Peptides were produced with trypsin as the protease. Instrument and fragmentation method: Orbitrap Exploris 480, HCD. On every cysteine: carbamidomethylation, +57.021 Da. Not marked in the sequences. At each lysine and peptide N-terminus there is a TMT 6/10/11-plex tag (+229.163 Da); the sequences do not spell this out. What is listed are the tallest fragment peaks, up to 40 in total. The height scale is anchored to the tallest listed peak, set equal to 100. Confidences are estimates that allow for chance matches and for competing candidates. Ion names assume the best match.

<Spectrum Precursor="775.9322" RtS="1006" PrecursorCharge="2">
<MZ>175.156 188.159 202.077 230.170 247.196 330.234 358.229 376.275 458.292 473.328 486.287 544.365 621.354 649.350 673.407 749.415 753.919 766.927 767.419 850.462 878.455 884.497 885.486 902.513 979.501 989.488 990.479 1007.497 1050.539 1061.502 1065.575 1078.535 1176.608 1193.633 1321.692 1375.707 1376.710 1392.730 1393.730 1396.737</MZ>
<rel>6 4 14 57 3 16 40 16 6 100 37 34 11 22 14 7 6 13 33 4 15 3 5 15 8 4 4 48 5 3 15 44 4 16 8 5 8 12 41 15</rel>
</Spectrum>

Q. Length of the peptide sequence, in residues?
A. Its length is 9 residues.

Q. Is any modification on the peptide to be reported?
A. No, none to report.

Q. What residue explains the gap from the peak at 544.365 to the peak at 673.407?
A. Observed 129.042, residue mass 129.043, matched to glutamate (E).

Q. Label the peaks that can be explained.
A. y1 +K at 376.275, y2 +P at 473.328, y3 +A at 544.365, y4 +E at 673.407, y6 +QT at 902.513, y7 +Y at 1065.575, y8 +Q at 1193.633, b1 +Q at 358.229, b2 +Q at 486.287, b3 +Y at 649.350, b5 +QT at 878.455, b6 +E at 1007.497, b7 +A at 1078.535, y6-H2O at 884.497, y6-NH3 at 885.486, y8-NH3 at 1176.608, b6-H2O at 989.488, b6-NH3 at 990.479, b7-NH3 at 1061.502, a1 at 330.234, a2 at 458.292, a3 at 621.354, a5 at 850.462, a6 at 979.501, a7 at 1050.539, prec-H2O(2+) at 766.927, prec-NH3(2+) at 767.419, intact tag at 230.170

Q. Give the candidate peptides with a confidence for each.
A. QQYQTEAPK
Match confidence: 99%

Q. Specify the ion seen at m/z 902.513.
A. m/z 902.513 is identified as y6, representing the last 6 residues (QTEAPK), charge 1+.

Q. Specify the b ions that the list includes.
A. b1, b2, b3, b5, b6 and b7.

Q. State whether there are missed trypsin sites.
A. Missed cleavages: none.